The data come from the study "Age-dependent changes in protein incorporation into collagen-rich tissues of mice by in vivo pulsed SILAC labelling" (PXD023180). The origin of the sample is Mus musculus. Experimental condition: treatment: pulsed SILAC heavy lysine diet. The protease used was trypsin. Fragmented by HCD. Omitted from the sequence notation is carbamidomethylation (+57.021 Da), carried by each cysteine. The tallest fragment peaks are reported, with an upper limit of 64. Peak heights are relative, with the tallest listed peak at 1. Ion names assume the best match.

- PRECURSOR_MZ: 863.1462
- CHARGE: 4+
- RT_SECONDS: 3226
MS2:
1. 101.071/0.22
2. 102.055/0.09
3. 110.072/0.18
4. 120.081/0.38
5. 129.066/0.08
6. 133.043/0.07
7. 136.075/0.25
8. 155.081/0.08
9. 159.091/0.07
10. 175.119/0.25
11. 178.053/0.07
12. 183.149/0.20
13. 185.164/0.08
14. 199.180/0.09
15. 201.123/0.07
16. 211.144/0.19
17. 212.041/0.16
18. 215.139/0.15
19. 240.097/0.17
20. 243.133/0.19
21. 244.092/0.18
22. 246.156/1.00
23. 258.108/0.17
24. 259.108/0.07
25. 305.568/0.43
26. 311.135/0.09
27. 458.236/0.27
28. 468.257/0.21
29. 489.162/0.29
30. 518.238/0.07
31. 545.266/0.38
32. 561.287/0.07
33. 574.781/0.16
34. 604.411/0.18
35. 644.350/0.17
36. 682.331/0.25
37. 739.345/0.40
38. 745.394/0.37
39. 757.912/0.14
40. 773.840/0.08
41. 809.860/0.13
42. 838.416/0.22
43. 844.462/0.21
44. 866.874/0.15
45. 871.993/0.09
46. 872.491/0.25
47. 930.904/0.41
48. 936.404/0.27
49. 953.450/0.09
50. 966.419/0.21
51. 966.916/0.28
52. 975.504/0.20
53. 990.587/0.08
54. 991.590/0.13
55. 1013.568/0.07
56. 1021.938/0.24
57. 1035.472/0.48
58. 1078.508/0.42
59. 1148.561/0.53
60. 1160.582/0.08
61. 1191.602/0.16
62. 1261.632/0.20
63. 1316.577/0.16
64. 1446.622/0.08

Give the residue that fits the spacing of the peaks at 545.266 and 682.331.
Here the gap is 137.065, a match for histidine (H) with its residue mass of 137.059.

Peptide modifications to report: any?
No.

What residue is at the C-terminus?
Arginine [R].

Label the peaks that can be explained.
175.119,y1
246.156,y2
458.236,y4
545.266,y5
682.331,y6
739.345,y7
838.416,y8
953.450,y9
1316.577,y12
773.840,y14^2+
866.874,y16^2+
930.904,y18^2+
966.419,y19^2+
201.123,b2
936.404,b9
1035.472,b10
518.238,b10^2+
1148.561,b11
574.781,b11^2+
1261.632,b12
1021.938,y20-NH3^2+
129.066,internal-AG
155.081,internal-PG
215.139,internal-LE-CO
240.097,internal-EQ-H2O
243.133,internal-LE
244.092,internal-GGE
258.108,internal-EQ
101.071,Imm-Q
102.055,Imm-E
110.072,Imm-H
120.081,Imm-F
966.916,y19^2+ iso1

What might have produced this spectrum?
LSEHPGGEEVLLEQAGADATESFEDVGHSPDAR
Conf.: firm
Lower-ranked matches: -

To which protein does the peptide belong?
Cytochrome b5 type B (Cyb5b, Q9CQX2), residues 52 to 84.